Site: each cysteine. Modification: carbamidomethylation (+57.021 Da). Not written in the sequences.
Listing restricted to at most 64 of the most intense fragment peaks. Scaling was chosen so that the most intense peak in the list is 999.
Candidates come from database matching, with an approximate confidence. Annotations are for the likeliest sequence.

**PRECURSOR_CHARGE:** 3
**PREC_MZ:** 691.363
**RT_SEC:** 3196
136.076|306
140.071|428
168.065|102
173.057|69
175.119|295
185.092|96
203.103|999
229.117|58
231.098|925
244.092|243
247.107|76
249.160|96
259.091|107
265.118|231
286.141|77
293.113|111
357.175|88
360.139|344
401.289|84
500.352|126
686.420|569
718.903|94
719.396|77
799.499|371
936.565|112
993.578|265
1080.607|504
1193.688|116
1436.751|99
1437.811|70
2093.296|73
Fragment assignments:
a2: 203.103
b2: 231.098
y6: 686.420
y10: 1080.607
y7: 799.499
b3: 360.139
Y immonium: 136.076
y1: 175.119
y9: 993.578
internal-DGA: 244.092
internal-EY-CO: 265.118
y4: 500.352
y11: 1193.688
y8: 936.565
internal-EY: 293.113
internal-EE: 259.091
y14 2+: 718.903
internal-IDGA: 357.175
y3: 401.289
internal-IDG: 286.141
internal-DG: 173.057
internal-ID: 229.117
Suggested sequence: TEEYIDGALSGHLGEVLIR
Probability correct: 0.99
PTMs: none
Molecular formula: C91H146N24O31
Matched intensity: 85%
Bonds covered: 12 of 18
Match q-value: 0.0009
Organism: Homo sapiens
Order taken from the database: T1-E2, Y4-I5, D6-A8, G14-E15

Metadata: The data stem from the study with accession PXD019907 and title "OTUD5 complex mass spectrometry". This one is from Homo sapiens. The protease here was trypsin. Peptides were fragmented with HCD and the spectra were recorded on Q Exactive HF.